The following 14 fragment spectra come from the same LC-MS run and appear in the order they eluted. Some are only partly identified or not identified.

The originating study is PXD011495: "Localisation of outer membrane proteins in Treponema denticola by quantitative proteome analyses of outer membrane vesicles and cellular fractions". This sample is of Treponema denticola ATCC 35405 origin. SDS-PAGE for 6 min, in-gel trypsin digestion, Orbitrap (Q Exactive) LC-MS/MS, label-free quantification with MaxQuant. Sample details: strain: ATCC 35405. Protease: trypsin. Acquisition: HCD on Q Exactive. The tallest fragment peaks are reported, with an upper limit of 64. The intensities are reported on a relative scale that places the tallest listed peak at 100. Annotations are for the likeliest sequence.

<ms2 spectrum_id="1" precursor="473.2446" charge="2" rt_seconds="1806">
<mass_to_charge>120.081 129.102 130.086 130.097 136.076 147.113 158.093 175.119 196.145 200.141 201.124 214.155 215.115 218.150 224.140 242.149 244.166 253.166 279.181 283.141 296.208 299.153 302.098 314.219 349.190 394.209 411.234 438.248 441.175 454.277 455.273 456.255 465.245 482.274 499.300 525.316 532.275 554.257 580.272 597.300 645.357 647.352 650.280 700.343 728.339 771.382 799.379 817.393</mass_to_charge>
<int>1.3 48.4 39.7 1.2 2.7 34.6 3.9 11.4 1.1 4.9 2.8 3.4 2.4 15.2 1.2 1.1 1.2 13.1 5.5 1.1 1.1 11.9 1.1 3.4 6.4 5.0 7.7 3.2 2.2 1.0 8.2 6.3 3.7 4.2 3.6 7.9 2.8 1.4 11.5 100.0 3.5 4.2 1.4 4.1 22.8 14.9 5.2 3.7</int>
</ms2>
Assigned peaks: y1 147.113, y2 218.150, y3 349.190, y6 650.280, b2 296.208, b3 411.234, b4 482.274, b5 597.300, b5²⁺ 299.153, b6 728.339, b7 799.379, y1-H2O 129.102, y1-NH3 130.086, y2-H2O 200.141, y2-NH3 201.124, b2-NH3 279.181, b3-NH3 394.209, b4-NH3 465.245, b5-NH3 580.272, a4 454.277, a6 700.343, a7 771.382, internal-DAD 302.098
Top candidate: (+26.02)-IRDADMAK
Chance of being right: 90%

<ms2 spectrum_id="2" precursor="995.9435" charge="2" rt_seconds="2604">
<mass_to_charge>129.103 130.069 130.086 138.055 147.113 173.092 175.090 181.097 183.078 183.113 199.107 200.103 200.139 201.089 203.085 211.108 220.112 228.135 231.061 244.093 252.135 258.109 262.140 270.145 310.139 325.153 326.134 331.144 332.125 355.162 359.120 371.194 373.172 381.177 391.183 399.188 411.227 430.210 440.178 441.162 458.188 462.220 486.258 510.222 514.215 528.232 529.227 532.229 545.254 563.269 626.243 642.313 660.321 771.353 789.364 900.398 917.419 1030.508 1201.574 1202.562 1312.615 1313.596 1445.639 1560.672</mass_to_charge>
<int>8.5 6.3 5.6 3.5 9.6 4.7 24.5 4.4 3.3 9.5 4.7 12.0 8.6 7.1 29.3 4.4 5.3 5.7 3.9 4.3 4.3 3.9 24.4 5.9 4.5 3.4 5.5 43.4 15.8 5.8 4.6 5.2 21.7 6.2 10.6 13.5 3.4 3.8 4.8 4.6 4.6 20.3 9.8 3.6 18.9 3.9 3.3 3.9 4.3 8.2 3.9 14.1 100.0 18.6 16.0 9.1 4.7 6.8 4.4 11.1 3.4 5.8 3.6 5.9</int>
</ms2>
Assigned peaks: y1 147.113, y2 262.140, y3 391.183, y4 462.220, y5 563.269, y6 660.321, y7 789.364, y8 917.419, y9 1030.508, y11 1202.562, y13 1445.639, y14 1560.672, b2 203.085, b3 331.144, b4 430.210, y1-H2O 129.103, y1-NH3 130.086, y3-H2O 373.172, y5-H2O 545.254, y6-H2O 642.313, y7-H2O 771.353, y8-NH3 900.398, y12-H2O 1312.615, y12-NH3 1313.596, a2 175.090, internal-TA 173.092, internal-PT-H2O 181.097, internal-AE-H2O 183.078, internal-PT 199.107, internal-AQ 200.103, internal-QV-CO 200.139, internal-AE 201.089, internal-QV 228.135, internal-DD 231.061, internal-DQ 244.093, internal-PTA-H2O 252.135, internal-QE 258.109, internal-PTA 270.145, internal-QEP 355.162, internal-DDQ 359.120, internal-LQE 371.194, internal-EPTA 399.188, internal-QVDD 458.188, internal-PTAED 514.215
Top candidate: MAQVDDQGN(+0.98)LQEPTAEDK at M+1
Chance of being right: 80%
Other possibilities: MAQVDDQ(+0.98)GNLQEPTAEDK at M+1, probability 5%

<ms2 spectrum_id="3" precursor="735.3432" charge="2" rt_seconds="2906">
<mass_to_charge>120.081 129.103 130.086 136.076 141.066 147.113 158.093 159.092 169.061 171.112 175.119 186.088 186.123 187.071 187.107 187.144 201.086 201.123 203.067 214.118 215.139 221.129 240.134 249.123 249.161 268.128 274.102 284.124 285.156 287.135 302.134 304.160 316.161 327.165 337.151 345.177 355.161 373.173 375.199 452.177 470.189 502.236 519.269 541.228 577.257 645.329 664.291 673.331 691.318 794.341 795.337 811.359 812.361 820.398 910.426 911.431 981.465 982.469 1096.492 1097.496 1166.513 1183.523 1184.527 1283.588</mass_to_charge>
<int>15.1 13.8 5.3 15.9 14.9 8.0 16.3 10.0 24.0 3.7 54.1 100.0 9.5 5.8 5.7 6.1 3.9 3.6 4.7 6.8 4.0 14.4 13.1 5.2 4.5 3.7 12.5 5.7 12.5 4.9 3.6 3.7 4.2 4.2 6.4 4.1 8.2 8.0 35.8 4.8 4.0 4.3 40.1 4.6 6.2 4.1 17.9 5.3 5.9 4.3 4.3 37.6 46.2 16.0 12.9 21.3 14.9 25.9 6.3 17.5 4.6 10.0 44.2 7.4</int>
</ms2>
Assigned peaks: y1 175.119, y2 304.160, y3 375.199, y5 577.257, y6 664.291, y7 811.359, y8 910.426, y9 981.465, y10 1096.492, y11 1183.523, b2 186.088, b3 285.156, y2-NH3 287.135, b2-NH3 169.061, b3-NH3 268.128, b4-NH3 355.161, b5-NH3 470.189, b6-NH3 541.228, a2 158.093, internal-AV 171.112, internal-NV-CO 186.123, internal-DA 187.071, internal-VS 187.107, internal-AE 201.086, internal-SD 203.067, internal-NV 214.118, internal-SDA 274.102, internal-VSD-H2O 284.124, internal-VSD 302.134, internal-VSDA 373.173, F immonium 120.081, y7 13C 812.361, y8 13C 911.431, y9 13C 982.469, y10 13C 1097.496, y11 13C 1184.527
Top candidate: ANVSDAVFSSDAER at M+2
Chance of being right: 99%

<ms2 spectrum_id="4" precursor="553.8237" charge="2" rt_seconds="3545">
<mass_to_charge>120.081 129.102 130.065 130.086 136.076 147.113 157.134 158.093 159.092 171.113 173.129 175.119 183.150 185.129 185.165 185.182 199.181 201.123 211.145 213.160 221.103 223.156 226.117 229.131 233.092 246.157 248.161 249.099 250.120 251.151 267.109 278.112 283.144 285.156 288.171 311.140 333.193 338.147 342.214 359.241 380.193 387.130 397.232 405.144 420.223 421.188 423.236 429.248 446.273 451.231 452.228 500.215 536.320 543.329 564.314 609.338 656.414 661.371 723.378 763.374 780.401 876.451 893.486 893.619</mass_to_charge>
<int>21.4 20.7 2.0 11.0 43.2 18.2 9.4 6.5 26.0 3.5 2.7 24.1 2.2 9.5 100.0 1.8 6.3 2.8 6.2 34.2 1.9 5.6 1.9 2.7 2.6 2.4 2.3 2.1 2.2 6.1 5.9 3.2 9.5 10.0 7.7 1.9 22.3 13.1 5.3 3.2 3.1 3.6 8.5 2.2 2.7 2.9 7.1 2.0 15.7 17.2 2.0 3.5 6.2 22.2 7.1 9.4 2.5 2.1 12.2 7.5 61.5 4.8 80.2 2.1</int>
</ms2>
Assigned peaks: y1 175.119, y2 246.157, y3 359.241, y4 446.273, y5 609.338, y6 723.378, y7 780.401, y8 893.486, b2 213.160, y1-NH3 158.093, y2-NH3 229.131, y3-NH3 342.214, y4-NH3 429.248, y7-NH3 763.374, y8-NH3 876.451, a2 185.165, internal-LA-CO 157.134, internal-LG 171.113, internal-SL-CO 173.129, internal-LA 185.129, internal-SL 201.123, internal-NY-CO 250.120, internal-NY 278.112, internal-LGN 285.156, Y immonium 136.076
Top candidate: VILGNYSLAR at M+1
Chance of being right: 99%

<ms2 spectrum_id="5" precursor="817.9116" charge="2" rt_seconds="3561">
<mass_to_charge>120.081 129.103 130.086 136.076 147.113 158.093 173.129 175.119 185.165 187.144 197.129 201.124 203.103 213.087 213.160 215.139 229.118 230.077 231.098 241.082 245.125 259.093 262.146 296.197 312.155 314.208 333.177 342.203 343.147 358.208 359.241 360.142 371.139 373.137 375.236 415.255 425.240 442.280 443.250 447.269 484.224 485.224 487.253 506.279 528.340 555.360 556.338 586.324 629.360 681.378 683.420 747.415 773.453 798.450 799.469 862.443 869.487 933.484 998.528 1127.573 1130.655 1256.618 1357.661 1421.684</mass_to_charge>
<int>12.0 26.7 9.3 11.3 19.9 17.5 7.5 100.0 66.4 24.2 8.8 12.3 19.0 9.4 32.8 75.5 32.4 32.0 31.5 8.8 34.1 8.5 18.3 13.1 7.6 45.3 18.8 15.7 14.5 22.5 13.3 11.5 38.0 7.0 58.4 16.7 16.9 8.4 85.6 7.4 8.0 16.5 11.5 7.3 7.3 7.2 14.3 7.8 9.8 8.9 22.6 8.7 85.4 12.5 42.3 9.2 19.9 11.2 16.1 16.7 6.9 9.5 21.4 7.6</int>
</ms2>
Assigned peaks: y1 175.119, y3 359.241, y4 506.279, y6 747.415, y7 862.443, y8 933.484, b2 213.160, b3 314.208, b4 443.250, y1-NH3 158.093, y4-CH4SO 442.280, y5-CH4SO 555.360, y6-CH4SO 683.420, y7-CH4SO 798.450, y8-CH4SO 869.487, y9-CH4SO 998.528, y10-CH4SO 1127.573, y11-CH4SO 1256.618, y12-CH4SO 1357.661, b3-H2O 296.197, b4-H2O 425.240, a2 185.165, a4 415.255, internal-TEE 360.142
Top candidate: VITEEEADQLM(+15.99)AIR at M+1
Chance of being right: 99%

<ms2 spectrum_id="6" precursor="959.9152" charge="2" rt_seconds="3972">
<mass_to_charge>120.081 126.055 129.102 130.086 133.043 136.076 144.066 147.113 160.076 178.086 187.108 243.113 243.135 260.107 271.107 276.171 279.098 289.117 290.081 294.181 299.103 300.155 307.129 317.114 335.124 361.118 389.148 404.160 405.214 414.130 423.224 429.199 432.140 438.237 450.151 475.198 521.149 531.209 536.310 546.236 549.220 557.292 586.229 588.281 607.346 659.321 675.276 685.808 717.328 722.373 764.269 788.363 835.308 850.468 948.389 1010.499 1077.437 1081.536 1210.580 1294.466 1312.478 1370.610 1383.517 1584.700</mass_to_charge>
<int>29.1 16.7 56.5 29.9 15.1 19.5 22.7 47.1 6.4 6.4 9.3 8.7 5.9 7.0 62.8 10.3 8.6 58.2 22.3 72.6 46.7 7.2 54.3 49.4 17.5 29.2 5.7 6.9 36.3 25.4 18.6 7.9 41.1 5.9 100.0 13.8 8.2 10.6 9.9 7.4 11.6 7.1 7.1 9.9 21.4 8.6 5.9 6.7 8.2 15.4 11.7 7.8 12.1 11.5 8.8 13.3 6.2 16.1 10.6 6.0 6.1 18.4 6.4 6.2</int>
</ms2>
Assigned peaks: y1 147.113, y2 294.181, y3 423.224, y4 536.310, y5 607.346, y6 722.373, y7 850.468, y8 1010.499, y9 1081.536, y10 1210.580, y11 1370.610, y11²⁺ 685.808, y13 1584.700, b2 335.124, b3 450.151, b4 549.220, b10 1312.478, b11 1383.517, y1-H2O 129.102, y1-NH3 130.086, y2-H2O 276.171, y3-H2O 405.214, b2-H2O 317.114, b3-H2O 432.140, b4-H2O 531.209, b10-H2O 1294.466, a1 144.066, a2 307.129, internal-IE 243.135, internal-VC(+57.02) 260.107, internal-YD 279.098, internal-C(+57.02)E 290.081, internal-DAI 300.155, internal-C(+57.02)EA 361.118, internal-VC(+57.02)E 389.148, internal-C(+57.02)KD 404.160, internal-DAIE 429.199, internal-AC(+57.02)KD 475.198, internal-C(+57.02)EAC(+57.02) 521.149, F immonium 120.081, C(cam) immonium 133.043, Y immonium 136.076
Top candidate: (+42.01)-EYDVC(+57.02)EAC(+57.02)KDAIEFK
Chance of being right: 60%

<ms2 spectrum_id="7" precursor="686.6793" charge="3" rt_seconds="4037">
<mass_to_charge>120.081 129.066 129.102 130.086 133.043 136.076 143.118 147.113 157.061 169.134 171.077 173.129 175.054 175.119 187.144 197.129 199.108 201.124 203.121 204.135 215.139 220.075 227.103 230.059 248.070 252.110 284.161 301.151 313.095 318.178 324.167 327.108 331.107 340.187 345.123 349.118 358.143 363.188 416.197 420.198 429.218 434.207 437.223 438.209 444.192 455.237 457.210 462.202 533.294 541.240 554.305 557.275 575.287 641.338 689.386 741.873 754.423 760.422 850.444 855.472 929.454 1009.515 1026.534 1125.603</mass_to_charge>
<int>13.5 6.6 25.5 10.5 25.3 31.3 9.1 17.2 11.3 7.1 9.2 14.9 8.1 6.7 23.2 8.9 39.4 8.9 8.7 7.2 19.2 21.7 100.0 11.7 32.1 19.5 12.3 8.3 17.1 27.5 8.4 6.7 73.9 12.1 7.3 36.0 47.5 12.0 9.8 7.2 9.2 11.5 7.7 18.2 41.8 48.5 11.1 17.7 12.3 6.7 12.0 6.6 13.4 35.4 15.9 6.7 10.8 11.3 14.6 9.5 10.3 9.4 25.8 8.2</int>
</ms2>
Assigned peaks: y1 147.113, y2 204.135, y3 318.178, y4 455.237, y5 554.305, y6 641.338, y7 754.423, y8 855.472, y10 1026.534, y11 1125.603, y14²⁺ 741.873, b2 248.070, b3 349.118, b4 462.202, b5 575.287, y1-H2O 129.102, y1-NH3 130.086, y3-NH3 301.151, y4-H2O 437.223, y4-NH3 438.209, y10-NH3 1009.515, b2-H2O 230.059, b3-H2O 331.107, b4-H2O 444.192, b5-H2O 557.275, a1 133.043, a2 220.075, a4 434.207, internal-IS-CO 173.129, internal-TI-CO 187.144, internal-TI-H2O 197.129, internal-PE-CO 199.108, internal-IS 201.124, internal-TI 215.139, internal-PE 227.103, internal-HN 252.110, internal-SVH 324.167, internal-IPE 340.187, internal-PEM 358.143, internal-PEMV 457.210
Top candidate: C(+57.02)STIIPEMVGNTISVHNGK at M+1
Chance of being right: 99%

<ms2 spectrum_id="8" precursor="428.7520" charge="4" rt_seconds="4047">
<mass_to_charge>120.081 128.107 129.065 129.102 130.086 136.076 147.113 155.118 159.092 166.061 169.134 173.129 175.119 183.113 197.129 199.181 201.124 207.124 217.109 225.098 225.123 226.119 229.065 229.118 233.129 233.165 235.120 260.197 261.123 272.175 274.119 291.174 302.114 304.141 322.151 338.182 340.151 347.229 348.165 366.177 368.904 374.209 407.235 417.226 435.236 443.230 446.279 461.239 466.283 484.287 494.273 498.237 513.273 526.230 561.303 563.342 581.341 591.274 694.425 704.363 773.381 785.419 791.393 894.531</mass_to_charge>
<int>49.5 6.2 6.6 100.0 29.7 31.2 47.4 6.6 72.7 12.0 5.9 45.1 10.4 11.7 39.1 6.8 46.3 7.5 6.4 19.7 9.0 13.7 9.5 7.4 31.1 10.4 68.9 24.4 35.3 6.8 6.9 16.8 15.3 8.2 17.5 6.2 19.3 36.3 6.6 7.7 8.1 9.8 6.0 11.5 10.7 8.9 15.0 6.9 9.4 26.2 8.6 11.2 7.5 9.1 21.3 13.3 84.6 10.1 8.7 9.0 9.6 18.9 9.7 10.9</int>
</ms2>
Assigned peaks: y1 147.113, y2 260.197, y3 347.229, y4 484.287, y5 581.341, y5²⁺ 291.174, y6 694.425, b2 201.124, b6 704.363, y1-H2O 129.102, y1-NH3 130.086, y4-H2O 466.283, b2-H2O 183.113, a2 173.129, internal-PHS-H2O 304.141, internal-PHS 322.151, internal-HSL 338.182, internal-PYL 374.209, internal-LPHS 435.236, internal-PYLS 461.239, Y immonium 136.076
Top candidate: LSDKPYLSLLPHSLK at M+1
Chance of being right: 99%

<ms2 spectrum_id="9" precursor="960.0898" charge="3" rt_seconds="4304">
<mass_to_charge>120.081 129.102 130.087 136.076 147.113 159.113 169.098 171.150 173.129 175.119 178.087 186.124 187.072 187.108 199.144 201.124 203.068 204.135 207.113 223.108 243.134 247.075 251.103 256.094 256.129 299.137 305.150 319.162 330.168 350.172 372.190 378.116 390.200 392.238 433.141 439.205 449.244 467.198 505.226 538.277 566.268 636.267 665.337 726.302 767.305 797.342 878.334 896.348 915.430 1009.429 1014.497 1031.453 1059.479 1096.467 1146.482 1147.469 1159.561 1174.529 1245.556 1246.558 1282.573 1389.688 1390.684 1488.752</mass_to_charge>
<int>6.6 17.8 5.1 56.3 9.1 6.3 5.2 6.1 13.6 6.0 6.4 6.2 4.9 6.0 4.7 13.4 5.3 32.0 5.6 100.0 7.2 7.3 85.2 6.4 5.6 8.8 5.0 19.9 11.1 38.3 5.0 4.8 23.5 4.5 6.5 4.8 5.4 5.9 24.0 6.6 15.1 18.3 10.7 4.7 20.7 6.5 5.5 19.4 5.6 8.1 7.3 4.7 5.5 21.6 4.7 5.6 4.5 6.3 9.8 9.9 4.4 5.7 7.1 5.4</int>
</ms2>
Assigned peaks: y1 147.113, y2 204.135, y3 319.162, y4 390.200, y5 505.226, y6 636.267, y7 767.305, y8 896.348, y9 1009.429, y10 1096.467, y12 1282.573, b2 251.103, b3 350.172, b4 449.244, b8 915.430, b9 1014.497, b10 1174.529, b11 1245.556, y1-H2O 129.102, y1-NH3 130.087, y2-H2O 186.124, y2-NH3 187.108, y4-H2O 372.190, y8-H2O 878.334, y14-NH3²⁺ 726.302, a2 223.108, internal-VV-CO 171.150, internal-VT-CO 173.129, internal-AD 187.072, internal-VV 199.144, internal-VT 201.124, internal-DS 203.068, internal-IE 243.134, internal-MD 247.075, internal-SIE 330.168, internal-MMD 378.116, internal-MDAD 433.141, internal-TNNH 467.198, Y immonium 136.076, b11 13C 1246.558
Top candidate: SYVVTNNHVC(+57.02)AYADSVSIEMMDADGK at M+2
Chance of being right: 99%

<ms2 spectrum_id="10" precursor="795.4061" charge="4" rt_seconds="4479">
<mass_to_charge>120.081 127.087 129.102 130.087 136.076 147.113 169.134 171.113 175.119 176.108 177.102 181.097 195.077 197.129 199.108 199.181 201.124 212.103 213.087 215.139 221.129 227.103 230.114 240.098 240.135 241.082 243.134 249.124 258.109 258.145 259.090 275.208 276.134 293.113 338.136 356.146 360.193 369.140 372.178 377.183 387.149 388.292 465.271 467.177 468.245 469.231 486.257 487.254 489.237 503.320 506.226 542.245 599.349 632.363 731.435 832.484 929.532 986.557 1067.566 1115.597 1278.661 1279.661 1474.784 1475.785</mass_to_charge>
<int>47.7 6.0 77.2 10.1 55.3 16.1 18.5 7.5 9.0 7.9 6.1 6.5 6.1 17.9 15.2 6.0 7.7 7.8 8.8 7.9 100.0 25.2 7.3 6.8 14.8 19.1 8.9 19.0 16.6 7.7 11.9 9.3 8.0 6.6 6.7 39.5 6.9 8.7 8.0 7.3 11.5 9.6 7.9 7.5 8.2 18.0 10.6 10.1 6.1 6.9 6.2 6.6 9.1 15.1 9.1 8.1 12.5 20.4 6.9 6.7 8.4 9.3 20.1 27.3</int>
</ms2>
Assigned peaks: y1 147.113, y2 275.208, y3 388.292, y4 503.320, y5 632.363, y6 731.435, y7 832.484, y8 929.532, y8²⁺ 465.271, y9 986.557, y10 1115.597, y11 1278.661, y13 1474.784, b2 249.124, b3 377.183, b4 506.226, y1-H2O 129.102, y1-NH3 130.087, a2 221.129, internal-VP-CO 169.134, internal-PT-CO 171.113, internal-PT-H2O 181.097, internal-VP 197.129, internal-PT 199.108, internal-TV 201.124, internal-EI-CO 215.139, internal-EP 227.103, internal-QE-CO 230.114, internal-QE-H2O 240.098, internal-EK-H2O 240.135, internal-EI 243.134, internal-QE 258.109, internal-EK 258.145, internal-FQ 276.134, internal-YE 293.113, internal-EEP-H2O 338.136, internal-EEP 356.146, internal-PVY 360.193, internal-QEE-H2O 369.140, internal-EEI 372.178, internal-QEE 387.149, internal-PEEI 469.231, internal-EEKV 486.257, internal-PVYE 489.237, internal-PTVED 542.245, F immonium 120.081, Y immonium 136.076, y11 13C 1279.661, y13 13C 1475.785
Top candidate: TFQEEPEEIIEEKVPVYEGPTVEDLKK at M+3
Chance of being right: 99%

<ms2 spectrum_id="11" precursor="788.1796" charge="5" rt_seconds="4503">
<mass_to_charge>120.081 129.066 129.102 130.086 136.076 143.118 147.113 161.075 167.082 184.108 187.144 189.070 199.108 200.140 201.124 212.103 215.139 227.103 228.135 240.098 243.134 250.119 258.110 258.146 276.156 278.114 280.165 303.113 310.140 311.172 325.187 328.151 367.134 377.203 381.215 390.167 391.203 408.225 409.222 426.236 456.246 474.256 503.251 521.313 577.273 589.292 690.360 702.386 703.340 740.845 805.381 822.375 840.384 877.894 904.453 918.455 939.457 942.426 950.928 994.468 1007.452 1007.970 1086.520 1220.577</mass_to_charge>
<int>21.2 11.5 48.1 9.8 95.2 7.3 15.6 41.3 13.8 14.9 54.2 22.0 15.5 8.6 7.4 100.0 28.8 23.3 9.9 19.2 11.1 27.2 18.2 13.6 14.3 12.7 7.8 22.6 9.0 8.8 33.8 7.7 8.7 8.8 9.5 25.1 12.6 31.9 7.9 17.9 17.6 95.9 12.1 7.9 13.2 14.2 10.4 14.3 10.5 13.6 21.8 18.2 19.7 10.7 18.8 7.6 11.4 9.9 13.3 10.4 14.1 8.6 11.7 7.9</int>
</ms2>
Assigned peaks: y1 147.113, y2 276.156, y3 377.203, y4 474.256, y7 840.384, y8 939.457, y9 1086.520, y13²⁺ 740.845, y14²⁺ 822.375, y16²⁺ 950.928, b2 189.070, b3 303.113, b9 994.468, y1-H2O 129.102, y1-NH3 130.086, y2-H2O 258.146, y4-H2O 456.246, y15-NH3²⁺ 877.894, a2 161.075, internal-PN-CO 184.108, internal-LT-CO 187.144, internal-PT 199.108, internal-KA 200.140, internal-PN 212.103, internal-LT 215.139, internal-PE 227.103, internal-NL 228.135, internal-EQ-H2O 240.098, internal-EL 243.134, internal-NY-CO 250.119, internal-EQ 258.110, internal-NY 278.114, internal-PTE-H2O 310.140, internal-LPN 325.187, internal-PTE 328.151, internal-HND 367.134, internal-PEY 390.167, internal-KAPE 426.236, internal-PEYL 503.251, F immonium 120.081, Y immonium 136.076
Top candidate: GMNYSELKAPEYLPNLTIEQYGEAHFVHNDPTEK at M+2
Chance of being right: 85%

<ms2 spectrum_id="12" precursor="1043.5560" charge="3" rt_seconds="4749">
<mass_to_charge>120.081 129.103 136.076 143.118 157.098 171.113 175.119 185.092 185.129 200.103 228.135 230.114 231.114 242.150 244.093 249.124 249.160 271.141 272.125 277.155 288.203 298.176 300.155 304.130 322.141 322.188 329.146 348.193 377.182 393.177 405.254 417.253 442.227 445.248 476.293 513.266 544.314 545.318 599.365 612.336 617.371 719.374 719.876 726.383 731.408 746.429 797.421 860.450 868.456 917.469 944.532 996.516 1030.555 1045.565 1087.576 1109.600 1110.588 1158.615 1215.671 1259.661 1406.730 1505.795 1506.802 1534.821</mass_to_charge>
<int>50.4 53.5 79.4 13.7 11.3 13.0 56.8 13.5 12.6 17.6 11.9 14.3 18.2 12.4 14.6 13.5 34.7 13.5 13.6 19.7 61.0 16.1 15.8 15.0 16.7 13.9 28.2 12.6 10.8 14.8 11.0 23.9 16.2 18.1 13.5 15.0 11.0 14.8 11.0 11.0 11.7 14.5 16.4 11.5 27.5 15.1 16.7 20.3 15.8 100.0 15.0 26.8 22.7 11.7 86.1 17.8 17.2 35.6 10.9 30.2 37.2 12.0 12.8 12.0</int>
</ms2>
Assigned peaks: y1 175.119, y2 288.203, y6 731.408, y7 860.450, y8 917.469, y9 1030.555, y10 1087.576, y11 1158.615, y12 1259.661, y13 1406.730, y14 1505.795, b3 405.254, b4 476.293, b6 726.383, b7 797.421, b8 868.456, b9 996.516, b10 1109.600, b14²⁺ 719.374, internal-GV-CO 129.103, internal-LG-CO 143.118, internal-GV 157.098, internal-LG 171.113, internal-IA 185.129, internal-AQ 200.103, internal-LGG 228.135, internal-TAG 230.114, internal-FT-H2O 231.114, internal-QL 242.150, internal-EN 244.093, internal-FT 249.124, internal-YI-CO 249.160, internal-AAQ 271.141, internal-GVD 272.125, internal-YI 277.155, internal-DAL 300.155, internal-ASY-H2O 304.130, internal-ASY 322.141, internal-GGVD 329.146, internal-YIA 348.193, internal-FTAG 377.182, internal-ASYA 393.177, F immonium 120.081, Y immonium 136.076, b14²⁺ 13C 719.876, y14 13C 1506.802
Top candidate: KYIASYAAQLGGVDALVFTAGIGENSIELR at M+2
Chance of being right: 99%

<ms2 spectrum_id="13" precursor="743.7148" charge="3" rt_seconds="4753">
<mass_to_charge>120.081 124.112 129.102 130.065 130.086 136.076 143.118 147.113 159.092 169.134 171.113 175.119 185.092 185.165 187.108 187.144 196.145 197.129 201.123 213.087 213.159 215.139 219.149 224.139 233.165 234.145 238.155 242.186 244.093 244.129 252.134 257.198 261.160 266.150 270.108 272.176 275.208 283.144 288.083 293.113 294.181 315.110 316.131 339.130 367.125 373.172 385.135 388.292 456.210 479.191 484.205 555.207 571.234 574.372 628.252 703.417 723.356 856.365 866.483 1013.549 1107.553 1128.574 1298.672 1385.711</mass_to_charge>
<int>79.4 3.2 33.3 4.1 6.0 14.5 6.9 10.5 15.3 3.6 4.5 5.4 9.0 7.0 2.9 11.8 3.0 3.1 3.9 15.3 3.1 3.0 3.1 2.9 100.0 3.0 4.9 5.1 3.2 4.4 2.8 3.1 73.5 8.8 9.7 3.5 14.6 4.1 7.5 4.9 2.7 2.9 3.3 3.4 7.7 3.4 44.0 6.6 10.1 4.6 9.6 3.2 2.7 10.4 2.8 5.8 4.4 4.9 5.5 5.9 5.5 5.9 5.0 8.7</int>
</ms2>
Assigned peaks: y1 147.113, y2 275.208, y3 388.292, y4 574.372, y5 703.417, y6 866.483, y7 1013.549, y8 1128.574, y10 1298.672, y11 1385.711, b2 261.160, y1-H2O 129.102, y1-NH3 130.086, y2-H2O 257.198, a2 233.165, internal-GL-CO 143.118, internal-VP-CO 169.134, internal-GL 171.113, internal-PD-CO 185.092, internal-VS 187.108, internal-VP 197.129, internal-PD 213.087, internal-LK 242.186, internal-VSG 244.129, internal-PDG 270.108, internal-DGD 288.083, internal-YE 293.113, internal-EW 316.131, internal-SGLD 373.172, internal-PDGD 385.135, internal-YEW 479.191, internal-PDGDV 484.205, internal-DFYE 555.207, internal-PDGDVS 571.234, F immonium 120.081, Y immonium 136.076, W immonium 159.092
Top candidate: LFVPDGDVSGLDFYEWLKK at M+1
Chance of being right: 99%

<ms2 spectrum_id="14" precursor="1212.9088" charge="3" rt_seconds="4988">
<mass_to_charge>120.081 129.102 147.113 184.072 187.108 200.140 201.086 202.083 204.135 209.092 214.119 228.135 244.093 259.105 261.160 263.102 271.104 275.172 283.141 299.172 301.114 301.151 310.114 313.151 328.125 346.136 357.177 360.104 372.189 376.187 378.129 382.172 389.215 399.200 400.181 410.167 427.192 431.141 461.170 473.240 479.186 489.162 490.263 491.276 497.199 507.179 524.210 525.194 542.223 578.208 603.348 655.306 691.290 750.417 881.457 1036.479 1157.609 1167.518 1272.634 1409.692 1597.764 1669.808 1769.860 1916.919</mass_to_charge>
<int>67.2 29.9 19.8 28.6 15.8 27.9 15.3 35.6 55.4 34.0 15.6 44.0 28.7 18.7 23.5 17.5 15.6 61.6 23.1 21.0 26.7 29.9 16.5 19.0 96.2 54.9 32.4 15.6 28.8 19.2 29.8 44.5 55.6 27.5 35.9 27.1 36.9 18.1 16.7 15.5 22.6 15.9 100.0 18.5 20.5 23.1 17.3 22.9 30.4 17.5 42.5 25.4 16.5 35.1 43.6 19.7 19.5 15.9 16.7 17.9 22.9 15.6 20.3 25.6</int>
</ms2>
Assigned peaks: y1 147.113, y2 204.135, y3 275.172, y4 389.215, y5 490.263, y6 603.348, y7 750.417, y8 881.457, y10 1157.609, y11 1272.634, y12 1409.692, y14 1597.764, y16 1769.860, y17 1916.919, b3 259.105, b4 346.136, y1-H2O 129.102, y2-NH3 187.108, y4-NH3 372.189, y5-NH3 473.240, b4-H2O 328.125, b5-H2O 427.192, b6-NH3 542.223, b7-NH3 655.306, internal-SN-H2O 184.072, internal-NL-CO 200.140, internal-AE 201.086, internal-SN 202.083, internal-VN 214.119, internal-NL 228.135, internal-DQ 244.093, internal-FL 261.160, internal-DF 263.102, internal-NSV-H2O 283.141, internal-NLA 299.172, internal-NSV 301.151, internal-LDQ 357.177, internal-EDD 360.104, internal-DFL 376.187, internal-DDF 378.129, internal-AEDD 431.141, F immonium 120.081
Top candidate: GSNSVNLAEDDFLDQIFTASTHDYIMFITNAGK at M+2
Chance of being right: 95%
Other possibilities: GSNSVN(+0.98)LAEDDFLDQIFTASTHDYIMFITNAGK at M+1, probability 5%
Deamidation and a 13C precursor both add about 1 Da.